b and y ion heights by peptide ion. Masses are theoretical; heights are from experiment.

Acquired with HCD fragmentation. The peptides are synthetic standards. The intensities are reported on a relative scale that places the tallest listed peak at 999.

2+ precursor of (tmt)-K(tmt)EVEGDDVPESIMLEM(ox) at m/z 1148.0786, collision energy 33
mz:166.053 int:220 y(1)
mz:295.096 int:260 y(2)
mz:408.180 int:160 y(3)
mz:539.220 int:180 y(4)
mz:587.428 int:80 b(1)
mz:665.866 int:749 b(8)++
mz:714.393 int:100 b(9)++
mz:716.471 int:60 b(2)
mz:739.336 int:40 y(6)
mz:778.914 int:340 b(10)++
mz:815.539 int:80 b(3)
mz:822.430 int:999 b(11)++
mz:878.972 int:729 b(12)++
mz:944.492 int:689 b(13)++
mz:965.432 int:130 y(8)
mz:1001.034 int:150 b(14)++
mz:1064.500 int:40 y(9)
mz:1065.556 int:140 b(15)++
mz:1116.630 int:230 b(6)
mz:1231.657 int:829 b(7)
mz:1330.725 int:729 b(8)
mz:1556.821 int:70 b(10)

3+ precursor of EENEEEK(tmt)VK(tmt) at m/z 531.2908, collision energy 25
mz:259.092 int:200 b(2)
mz:373.135 int:100 b(3)
mz:376.276 int:879 y(1)
mz:416.805 int:699 y(3)++
mz:475.344 int:539 y(2)
mz:481.326 int:999 y(4)++
mz:545.847 int:979 y(5)++
mz:559.264 int:70 b(7)++
mz:610.369 int:400 y(6)++
mz:667.390 int:769 y(7)++

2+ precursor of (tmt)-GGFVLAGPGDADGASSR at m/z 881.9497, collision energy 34
mz:175.119 int:110 y(1)
mz:262.151 int:30 y(2)
mz:287.192 int:60 b(1)
mz:344.213 int:90 b(2)
mz:349.183 int:20 y(3)
mz:420.220 int:20 y(4)
mz:477.242 int:999 y(5)
mz:491.282 int:340 b(3)
mz:590.350 int:460 b(4)
mz:592.269 int:40 y(6)
mz:663.306 int:490 y(7)
mz:703.434 int:410 b(5)
mz:774.471 int:330 b(6)
mz:778.333 int:20 y(8)
mz:831.493 int:180 b(7)
mz:835.354 int:10 y(9)
mz:932.407 int:90 y(10)
mz:985.567 int:10 b(9)
mz:989.428 int:190 y(11)
mz:1060.465 int:160 y(12)
mz:1100.594 int:150 b(10)
mz:1171.631 int:20 b(11)
mz:1173.549 int:130 y(13)
mz:1272.618 int:40 y(14)
mz:1286.658 int:140 b(12)
mz:1414.716 int:10 b(14)
mz:1419.686 int:10 y(15)
mz:1476.708 int:20 y(16)
mz:1588.781 int:10 b(16)

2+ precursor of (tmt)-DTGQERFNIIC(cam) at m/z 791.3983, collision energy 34
mz:179.048 int:519 y(1)
mz:292.133 int:270 y(2)
mz:345.197 int:689 b(1)
mz:405.217 int:10 y(3)
mz:446.245 int:150 b(2)
mz:458.738 int:300 b(6)++
mz:503.266 int:130 b(3)
mz:532.272 int:70 b(7)++
mz:568.779 int:10 y(9)++
mz:589.294 int:999 b(8)++
mz:631.325 int:410 b(4)
mz:645.836 int:709 b(9)++
mz:702.378 int:509 b(10)++
mz:760.367 int:250 b(5)
mz:822.429 int:150 y(6)
mz:916.469 int:20 b(6)
mz:951.472 int:40 y(7)
mz:1063.537 int:10 b(7)
mz:1079.530 int:20 y(8)
mz:1136.552 int:100 y(9)
mz:1177.580 int:50 b(8)
mz:1237.599 int:360 y(10)
mz:1290.664 int:40 b(9)
mz:1403.748 int:10 b(10)

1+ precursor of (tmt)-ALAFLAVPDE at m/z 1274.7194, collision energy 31
mz:301.207 int:60 b(1)
mz:360.140 int:40 y(3)
mz:414.291 int:120 b(2)
mz:485.328 int:230 b(3)
mz:632.397 int:350 b(4)
mz:745.481 int:460 b(5)
mz:816.518 int:999 b(6)
mz:915.586 int:500 b(7)